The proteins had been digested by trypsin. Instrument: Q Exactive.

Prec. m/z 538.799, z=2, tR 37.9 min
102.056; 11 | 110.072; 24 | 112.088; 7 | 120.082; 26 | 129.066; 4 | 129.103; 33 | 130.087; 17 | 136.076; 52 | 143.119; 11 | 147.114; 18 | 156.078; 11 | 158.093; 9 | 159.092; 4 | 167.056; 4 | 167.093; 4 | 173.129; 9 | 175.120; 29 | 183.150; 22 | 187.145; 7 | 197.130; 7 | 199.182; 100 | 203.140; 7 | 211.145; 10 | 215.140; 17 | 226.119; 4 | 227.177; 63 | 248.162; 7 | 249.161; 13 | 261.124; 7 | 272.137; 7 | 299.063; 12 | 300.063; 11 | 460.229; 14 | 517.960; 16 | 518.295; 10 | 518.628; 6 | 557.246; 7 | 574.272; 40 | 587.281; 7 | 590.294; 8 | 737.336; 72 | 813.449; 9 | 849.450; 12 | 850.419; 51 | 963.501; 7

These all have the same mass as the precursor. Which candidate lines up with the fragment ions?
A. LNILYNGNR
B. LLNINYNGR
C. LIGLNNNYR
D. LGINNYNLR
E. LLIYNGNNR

Answer: E

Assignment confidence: confident, 99%
Ions assigned:
immonium R-17	112.088
immonium Y	136.076
y1-17	158.093
y1	175.120
a2	199.182
b2	227.177
y2-17	272.137
y4	460.229
y5-17	557.246
y5	574.272
y6	737.336
y7	850.419
y8	963.501